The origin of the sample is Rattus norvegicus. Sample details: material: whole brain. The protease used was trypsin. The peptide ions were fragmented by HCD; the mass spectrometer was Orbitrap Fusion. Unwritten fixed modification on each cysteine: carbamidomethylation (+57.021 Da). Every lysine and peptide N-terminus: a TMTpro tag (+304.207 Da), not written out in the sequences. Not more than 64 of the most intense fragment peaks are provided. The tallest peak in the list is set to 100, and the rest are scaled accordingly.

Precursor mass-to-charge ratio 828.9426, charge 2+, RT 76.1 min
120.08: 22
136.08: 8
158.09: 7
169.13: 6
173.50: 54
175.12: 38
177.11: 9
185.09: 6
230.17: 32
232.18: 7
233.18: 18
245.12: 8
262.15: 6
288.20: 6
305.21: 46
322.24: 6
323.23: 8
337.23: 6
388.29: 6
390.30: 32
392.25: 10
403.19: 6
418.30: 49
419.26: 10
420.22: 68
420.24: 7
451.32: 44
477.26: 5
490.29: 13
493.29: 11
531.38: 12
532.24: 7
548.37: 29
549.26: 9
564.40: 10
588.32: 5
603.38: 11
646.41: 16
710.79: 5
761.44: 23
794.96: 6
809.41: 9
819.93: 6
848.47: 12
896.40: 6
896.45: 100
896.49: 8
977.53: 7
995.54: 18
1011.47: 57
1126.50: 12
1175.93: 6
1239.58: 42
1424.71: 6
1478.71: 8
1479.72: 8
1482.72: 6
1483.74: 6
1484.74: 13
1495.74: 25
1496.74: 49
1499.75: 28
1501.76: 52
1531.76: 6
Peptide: ILDDSFIEGTSR, probability 0.99
PTMs: only the fixed ones
Error: +0.9 ppm
Share of listed intensity explained: 52%
Taxon: Rattus norvegicus
Precursor neutral mass: 1655.871 Da
Annotation: y1 175.12, y2 262.15, y4 420.22, y5 549.26, y7 809.41, y8 896.45, y9 1011.47, y10 1126.50, y11 1239.58, b1 418.30, b2 531.38, b3 646.41, b4 761.44, b5 848.47, b6 995.54, y1-NH3 158.09, y2-NH3 245.12, y4-NH3 403.19, y5-NH3 532.24, b6-H2O 977.53, a1 390.30, prec-H2O^2 819.93, immonium F 120.08, tag ion 305.21